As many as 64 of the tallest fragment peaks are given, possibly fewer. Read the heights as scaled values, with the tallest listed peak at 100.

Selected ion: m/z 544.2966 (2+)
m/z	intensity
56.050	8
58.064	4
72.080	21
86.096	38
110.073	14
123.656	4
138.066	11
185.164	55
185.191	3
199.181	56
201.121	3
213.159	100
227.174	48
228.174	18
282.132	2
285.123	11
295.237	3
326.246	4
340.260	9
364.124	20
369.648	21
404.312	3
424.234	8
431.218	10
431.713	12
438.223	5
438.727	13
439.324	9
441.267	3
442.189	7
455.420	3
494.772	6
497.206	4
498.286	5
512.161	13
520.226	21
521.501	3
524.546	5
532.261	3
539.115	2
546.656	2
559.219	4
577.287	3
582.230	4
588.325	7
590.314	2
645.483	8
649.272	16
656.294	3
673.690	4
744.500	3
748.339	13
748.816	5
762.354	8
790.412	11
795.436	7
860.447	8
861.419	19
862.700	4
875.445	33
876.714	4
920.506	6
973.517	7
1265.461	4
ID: LVLLEDEEK
Reliability: 0.60
Other contenders: LIIVEGC(cam)QR, probability 0.10
More than one peptide fits the precursor and some of the fragments.
Fragment annotation under the best match: 520.226: y4, 649.272: y5, 762.354: y6, 875.445: y7, 438.223: y7++, 213.159: b2, 326.246: b3, 439.324: b4, 185.164: a2, 72.080: Imm-V, 86.096: Imm-L/I

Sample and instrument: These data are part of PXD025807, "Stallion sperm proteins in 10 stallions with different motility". The sample is from Equus caballus. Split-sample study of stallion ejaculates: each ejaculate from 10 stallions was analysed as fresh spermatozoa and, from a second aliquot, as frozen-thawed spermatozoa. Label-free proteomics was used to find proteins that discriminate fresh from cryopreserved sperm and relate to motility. Experimental condition: material: spermatozoa; method: reversed-phase UHPLC, positive ESI, Q-TOF, auto MS/MS, label-free. The digesting enzyme was trypsin. Method used for fragmentation: CID.